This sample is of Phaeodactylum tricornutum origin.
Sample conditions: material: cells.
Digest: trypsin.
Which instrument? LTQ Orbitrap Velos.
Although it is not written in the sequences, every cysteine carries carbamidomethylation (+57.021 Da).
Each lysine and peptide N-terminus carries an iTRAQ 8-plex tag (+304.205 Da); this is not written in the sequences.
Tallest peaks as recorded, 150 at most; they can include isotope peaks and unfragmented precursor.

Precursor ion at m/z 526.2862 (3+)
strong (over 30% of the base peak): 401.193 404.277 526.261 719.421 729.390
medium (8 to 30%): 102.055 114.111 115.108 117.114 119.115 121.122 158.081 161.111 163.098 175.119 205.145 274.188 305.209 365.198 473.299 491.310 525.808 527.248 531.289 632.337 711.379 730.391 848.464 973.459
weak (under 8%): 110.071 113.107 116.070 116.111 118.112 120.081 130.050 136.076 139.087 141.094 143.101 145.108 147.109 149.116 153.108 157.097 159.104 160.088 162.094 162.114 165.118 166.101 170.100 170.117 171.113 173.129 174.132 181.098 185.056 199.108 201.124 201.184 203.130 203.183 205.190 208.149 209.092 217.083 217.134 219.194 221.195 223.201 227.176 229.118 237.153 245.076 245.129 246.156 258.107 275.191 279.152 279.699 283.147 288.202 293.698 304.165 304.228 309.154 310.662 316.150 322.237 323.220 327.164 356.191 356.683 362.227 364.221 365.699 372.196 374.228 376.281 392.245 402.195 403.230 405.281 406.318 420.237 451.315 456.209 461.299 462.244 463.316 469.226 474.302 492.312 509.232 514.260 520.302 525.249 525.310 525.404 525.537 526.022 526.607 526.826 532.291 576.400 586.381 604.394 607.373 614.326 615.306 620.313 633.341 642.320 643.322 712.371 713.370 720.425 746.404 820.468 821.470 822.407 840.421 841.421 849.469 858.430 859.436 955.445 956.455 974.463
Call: VSLDEPTQEVR [confident, 99%]
Explained intensity: 56%; Backbone bonds with an ion: 10 of 10; Protein: SAP domain-containing protein (PTTT1_LOCUS41277, A0A8J9TCB5); Location: 343-353; Organism: Phaeodactylum tricornutum; Measured neutral mass: 1575.837 Da; Residues the ladder does not order: none
Fragment ions:
- 102.055: immonium E
- 113.107: reporter
- 114.111: reporter
- 115.108: reporter
- 116.111: reporter
- 117.114: reporter
- 118.112: reporter
- 119.115: reporter
- 121.122: reporter
- 171.113: internal-PT-CO
- 173.129: internal-SL-CO
- 174.132: internal-SL-CO 13C
- 175.119: y(1)
- 181.098: internal-PT-H2O
- 199.108: internal-PT
- 201.124: internal-SL
- 217.083: internal-DE-CO
- 229.118: internal-LD
- 245.076: internal-DE
- 258.107: internal-QE
- 274.188: y(2)
- 275.191: y(2) 13C
- 309.154: internal-PTQ-H2O
- 316.150: internal-SLD
- 327.164: internal-PTQ
- 356.191: y(6)-H2O²⁺
- 356.683: y(6)-NH3²⁺
- 365.198: y(6)²⁺
- 365.699: y(6)²⁺ 13C
- 376.281: a(1)
- 403.230: y(3)
- 404.277: b(1)
- 405.281: b(1) 13C
- 456.209: internal-EPTQ
- 463.316: a(2)
- 473.299: b(2)-H2O
- 474.302: b(2)-H2O 13C
- 491.310: b(2)
- 492.312: b(2) 13C
- 514.260: y(4)-NH3
- 531.289: y(4)
- 532.291: y(4) 13C
- 576.400: a(3)
- 586.381: b(3)-H2O
- 604.394: b(3)
- 614.326: y(5)-H2O
- 615.306: y(5)-NH3
- 632.337: y(5)
- 633.341: y(5) 13C
- 711.379: y(6)-H2O
- 719.421: b(4)
- 720.425: b(4) 13C
- 729.390: y(6)
- 730.391: y(6) 13C
- 820.468: a(5)
- 821.470: a(5) 13C
- 840.421: y(7)-H2O
- 841.421: y(7)-H2O 13C
- 848.464: b(5)
- 849.469: b(5) 13C
- 858.430: y(7)
- 859.436: y(7) 13C
- 955.445: y(8)-H2O
- 956.455: y(8)-H2O 13C
- 973.459: y(8)
- 974.463: y(8) 13C